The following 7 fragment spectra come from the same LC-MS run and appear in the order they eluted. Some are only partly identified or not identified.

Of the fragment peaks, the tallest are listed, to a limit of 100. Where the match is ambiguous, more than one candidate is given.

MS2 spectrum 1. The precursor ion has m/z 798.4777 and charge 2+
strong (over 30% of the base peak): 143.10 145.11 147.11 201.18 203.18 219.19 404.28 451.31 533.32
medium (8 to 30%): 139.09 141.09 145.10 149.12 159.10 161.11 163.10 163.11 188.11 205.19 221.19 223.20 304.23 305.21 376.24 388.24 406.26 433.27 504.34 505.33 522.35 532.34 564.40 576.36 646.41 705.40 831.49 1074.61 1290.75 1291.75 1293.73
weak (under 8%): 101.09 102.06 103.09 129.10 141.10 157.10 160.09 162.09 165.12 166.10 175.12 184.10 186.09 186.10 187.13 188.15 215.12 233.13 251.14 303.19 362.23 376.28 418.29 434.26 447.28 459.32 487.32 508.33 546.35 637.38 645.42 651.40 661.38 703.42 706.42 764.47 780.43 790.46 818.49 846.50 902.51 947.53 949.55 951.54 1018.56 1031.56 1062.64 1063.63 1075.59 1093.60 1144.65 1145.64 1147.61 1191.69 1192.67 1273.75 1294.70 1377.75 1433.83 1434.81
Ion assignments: y1+ +K[iTRAQ8plex] = 451.31; y2+ +L = 564.40; y4+ +AE = 764.47; y6+ +GQ = 949.55; y7+ +I = 1062.64; y8+ +E = 1191.69; b1+ +[iTRAQ8plex]-V = 404.28; b2+ +E = 533.32; b3+ +I = 646.41; b4+ +G = 703.42; b5+ +Q = 831.49; b6+ +A = 902.51; b7+ +E = 1031.56; b8+ +L = 1144.65; a1+ = 376.28; a2+ = 505.33; imm E = 102.06; tag ion = 305.21; b8+ isotope = 1145.64
Best match: [iTRAQ8plex]-VEIGQAELK[iTRAQ8plex] selected as M+1 - 99%
Cleavages seen: 8 of 8
Precursor neutral mass: 1594.941 Da (M+1 peak)

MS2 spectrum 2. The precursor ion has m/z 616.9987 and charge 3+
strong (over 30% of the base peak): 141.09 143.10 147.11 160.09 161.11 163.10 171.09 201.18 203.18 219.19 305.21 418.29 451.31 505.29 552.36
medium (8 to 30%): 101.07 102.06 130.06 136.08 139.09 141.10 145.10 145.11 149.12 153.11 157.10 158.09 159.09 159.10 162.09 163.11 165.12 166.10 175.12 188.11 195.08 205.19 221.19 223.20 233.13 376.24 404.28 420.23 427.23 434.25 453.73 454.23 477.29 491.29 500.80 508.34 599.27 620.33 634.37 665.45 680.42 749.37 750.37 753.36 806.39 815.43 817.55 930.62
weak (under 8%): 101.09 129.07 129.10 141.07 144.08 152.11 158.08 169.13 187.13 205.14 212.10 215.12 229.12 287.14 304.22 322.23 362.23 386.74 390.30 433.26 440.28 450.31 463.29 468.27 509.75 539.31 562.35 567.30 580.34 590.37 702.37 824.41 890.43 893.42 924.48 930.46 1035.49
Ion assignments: y1+ +K[iTRAQ8plex] = 451.31; y2+ +T = 552.36; y3+ +L = 665.45; b1+ +[iTRAQ8plex]-W = 491.29; b2+ +E = 620.33; b3+ +E = 749.37; b4+ +G = 806.39; b6+ +TQ = 1035.49; a1+ = 463.29; imm Q = 101.07; imm E = 102.06; imm W = 159.09; tag ion = 305.21; b3+ isotope = 750.37
Best match: [iTRAQ8plex]-WEEGTQM[Oxidation]LTK[iTRAQ8plex] selected as M+2 - 90%
Cleavages seen: 8 of 9
Taxon: Microcystis aeruginosa
Precursor neutral mass: 1847.974 Da (M+2 peak)

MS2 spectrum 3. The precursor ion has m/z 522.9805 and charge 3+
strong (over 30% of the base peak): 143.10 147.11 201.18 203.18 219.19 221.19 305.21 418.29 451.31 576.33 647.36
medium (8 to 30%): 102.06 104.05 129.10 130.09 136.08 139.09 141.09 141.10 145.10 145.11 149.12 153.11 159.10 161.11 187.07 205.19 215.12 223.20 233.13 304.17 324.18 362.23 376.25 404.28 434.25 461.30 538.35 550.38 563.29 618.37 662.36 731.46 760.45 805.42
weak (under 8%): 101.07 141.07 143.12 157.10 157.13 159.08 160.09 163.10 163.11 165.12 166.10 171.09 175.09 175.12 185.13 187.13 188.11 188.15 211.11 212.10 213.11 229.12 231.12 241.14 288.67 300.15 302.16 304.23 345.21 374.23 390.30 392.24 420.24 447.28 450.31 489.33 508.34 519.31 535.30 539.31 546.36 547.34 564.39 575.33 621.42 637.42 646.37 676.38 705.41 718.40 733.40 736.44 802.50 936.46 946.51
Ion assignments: y1+ +K[iTRAQ8plex] = 451.31; y2+ +V = 550.38; y3+ +A = 621.42; y4+ +D = 736.44; b1+ +[iTRAQ8plex]-G = 362.23; b2+ +V = 461.30; b3+ +N[Deamidated] = 576.33; b4+ +A = 647.36; b5+ +L = 760.45; b7+ +AD = 946.51; internal N[Deamidated]AL = 300.15; tag ion = 305.21
Best match: [iTRAQ8plex]-GVN[Deamidated]ALADAVK[iTRAQ8plex] - 99%
Cleavages seen: 9 of 9
Taxon: Microcystis aeruginosa
Precursor neutral mass: 1565.920 Da

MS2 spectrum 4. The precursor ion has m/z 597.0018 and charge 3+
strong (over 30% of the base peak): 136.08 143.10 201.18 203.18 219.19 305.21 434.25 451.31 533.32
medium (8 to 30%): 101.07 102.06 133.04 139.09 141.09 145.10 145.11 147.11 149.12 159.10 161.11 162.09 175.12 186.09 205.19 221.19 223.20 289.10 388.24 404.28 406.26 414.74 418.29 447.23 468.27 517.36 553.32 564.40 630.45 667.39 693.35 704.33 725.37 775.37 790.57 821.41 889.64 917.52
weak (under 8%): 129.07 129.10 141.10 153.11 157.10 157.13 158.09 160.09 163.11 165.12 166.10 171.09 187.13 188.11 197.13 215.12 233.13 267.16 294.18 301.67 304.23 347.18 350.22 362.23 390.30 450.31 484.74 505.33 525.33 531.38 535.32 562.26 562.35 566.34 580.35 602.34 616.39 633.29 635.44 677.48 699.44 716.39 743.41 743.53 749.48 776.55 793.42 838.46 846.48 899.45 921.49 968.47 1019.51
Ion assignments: y1+ +K[iTRAQ8plex] = 451.31; y2+ +L = 564.40; y3+ +A = 635.44; y4+ +N = 749.48; b1+ +[iTRAQ8plex]-E = 434.25; b2+ +V = 533.32; b3+ +C[Carbamidomethyl] = 693.35; b4+ +Q = 821.41; b5+ +F = 968.47; a1+ = 406.26; a2+ = 505.33; a4+ = 793.42; imm Q = 101.07; imm E = 102.06; imm C(cam) = 133.04; tag ion = 305.21
Best match: [iTRAQ8plex]-EVC[Carbamidomethyl]QFANALK[iTRAQ8plex] selected as M+1 - 99%
Cleavages seen: 9 of 9
Taxon: Microcystis aeruginosa
Precursor neutral mass: 1787.984 Da (M+1 peak)

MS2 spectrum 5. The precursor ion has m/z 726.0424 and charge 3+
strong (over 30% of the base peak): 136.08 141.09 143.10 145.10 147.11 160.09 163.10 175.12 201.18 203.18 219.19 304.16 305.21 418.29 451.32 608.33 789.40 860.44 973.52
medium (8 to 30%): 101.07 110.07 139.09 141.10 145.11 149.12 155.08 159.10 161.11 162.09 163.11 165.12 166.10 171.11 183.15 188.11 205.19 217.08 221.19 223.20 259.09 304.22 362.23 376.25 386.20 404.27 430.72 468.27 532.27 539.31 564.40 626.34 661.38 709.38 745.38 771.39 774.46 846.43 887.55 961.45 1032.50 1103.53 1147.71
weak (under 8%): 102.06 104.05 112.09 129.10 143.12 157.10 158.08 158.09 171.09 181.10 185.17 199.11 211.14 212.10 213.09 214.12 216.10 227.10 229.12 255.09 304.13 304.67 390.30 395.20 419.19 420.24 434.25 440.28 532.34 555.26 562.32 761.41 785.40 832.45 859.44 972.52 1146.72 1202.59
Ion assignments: y1+ +R = 175.12; y2+ +E = 304.16; y3+ +D = 419.19; y4+ +L = 532.27; y6+ +NV = 745.38; y7+ +T = 846.43; y8+ +D = 961.45; y9+ +A = 1032.50; y10+ +A = 1103.53; y11+ +V = 1202.59; b1+ +[iTRAQ8plex]-Y = 468.27; b2+ +A = 539.31; b3+ +S = 626.34; b4+ +Y = 789.40; b5+ +A = 860.44; b6+ +L = 973.52; y1-NH3+ = 158.09; b3-H2O+ = 608.33; b4-H2O+ = 771.39; a1+ = 440.28; a4+ = 761.41; a5+ = 832.45; imm E = 102.06; imm R-NH3 = 112.09; imm Y = 136.08
Best match: [iTRAQ8plex]-YASYALVAADTNVLDER selected as M+1 - 99%
Cleavages seen: 15 of 16
Taxon: Microcystis aeruginosa
Precursor neutral mass: 2175.105 Da (M+1 peak)

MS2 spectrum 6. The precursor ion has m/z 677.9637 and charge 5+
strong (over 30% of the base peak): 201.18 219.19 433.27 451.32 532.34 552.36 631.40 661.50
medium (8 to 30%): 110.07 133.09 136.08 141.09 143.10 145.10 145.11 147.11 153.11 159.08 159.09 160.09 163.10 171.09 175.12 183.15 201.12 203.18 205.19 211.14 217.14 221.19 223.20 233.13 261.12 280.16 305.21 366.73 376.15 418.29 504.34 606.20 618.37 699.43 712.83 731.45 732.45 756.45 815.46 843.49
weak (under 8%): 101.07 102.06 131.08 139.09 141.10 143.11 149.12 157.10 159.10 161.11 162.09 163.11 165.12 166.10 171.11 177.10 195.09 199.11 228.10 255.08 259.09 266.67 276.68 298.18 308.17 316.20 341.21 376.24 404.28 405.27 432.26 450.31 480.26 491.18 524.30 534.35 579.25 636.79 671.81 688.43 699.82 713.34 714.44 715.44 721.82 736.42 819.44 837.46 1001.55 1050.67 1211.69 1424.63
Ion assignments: y1+ +K[iTRAQ8plex] = 451.32; y2+ +T = 552.36; y2++ = 276.68; y3+ +F = 699.43; y4+ +G = 756.45; y5+ +S = 843.49; y7+ +SA = 1001.55; y9+ +PI = 1211.69; b1+ +[iTRAQ8plex]-Q = 433.27; b2+ +V = 532.34; b3+ +V = 631.40; b4+ +T = 732.45; y2-H2O+ = 534.35; y3-H2O++ = 341.21; y14-NH3++ = 837.46; b4-H2O+ = 714.44; a1+ = 405.27; a2+ = 504.34; internal VTP-H2O = 280.16; internal VTP = 298.18; internal IGH = 308.17; internal PYN[Deamidated] = 376.15; internal PYN[Deamidated]D = 491.18; internal PYN[Deamidated]DD = 606.20; imm Q = 101.07; imm H = 110.07; imm Y = 136.08; tag ion = 305.21
Best match: [iTRAQ8plex]-QVVTPYN[Deamidated]DDPFIGHLATPISASGFTK[iTRAQ8plex] selected as M+1 - 50%; else [iTRAQ8plex]-QVVTPYNDDPFIGHLATPISASGFTK[iTRAQ8plex] selected as M+2 - 40%
Taxon: Microcystis aeruginosa
Precursor neutral mass: 3384.782 Da (M+1 peak)

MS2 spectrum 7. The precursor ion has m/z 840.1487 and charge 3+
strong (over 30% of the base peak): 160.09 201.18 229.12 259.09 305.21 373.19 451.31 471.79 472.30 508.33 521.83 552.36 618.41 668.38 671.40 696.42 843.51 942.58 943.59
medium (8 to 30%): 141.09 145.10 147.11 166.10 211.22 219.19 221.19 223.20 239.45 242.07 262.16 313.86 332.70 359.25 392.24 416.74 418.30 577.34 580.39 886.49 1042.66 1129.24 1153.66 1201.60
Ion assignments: y1+ +K[iTRAQ8plex] = 451.31; y2+ +G = 508.33; y3+ +Y = 671.40; y5+ +SQ = 886.49; b1+ +[iTRAQ8plex]-S = 392.24; b3+ +IL = 618.41; b6+ +PAG = 843.51; b7+ +V = 942.58; tag ion = 305.21; b7+ isotope = 943.59
Best match: [iTRAQ8plex]-SILPAGVVEEIFASQYGK[iTRAQ8plex] selected as M+2 - 90%
Cleavages seen: 8 of 17
Taxon: Microcystis aeruginosa
Precursor neutral mass: 2517.424 Da (M+2 peak)

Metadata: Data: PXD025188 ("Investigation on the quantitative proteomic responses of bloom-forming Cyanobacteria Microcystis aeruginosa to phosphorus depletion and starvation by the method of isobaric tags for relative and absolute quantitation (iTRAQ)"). This sample is of Microcystis aeruginosa origin. The study asks how phosphorus limitation changes the proteome of the bloom-forming cyanobacterium Microcystis aeruginosa FACHB-905 and its microcystin production. Cultures were grown for 7 days at 5.4, 0.054 or 0 mg/L phosphorus, and biological replicates were combined in one 8-plex iTRAQ experiment. The runs are the 15 SCX fractions of that single labelled mixture. Peptides were generated by digestion with trypsin. Setup: Q Exactive HF, HCD.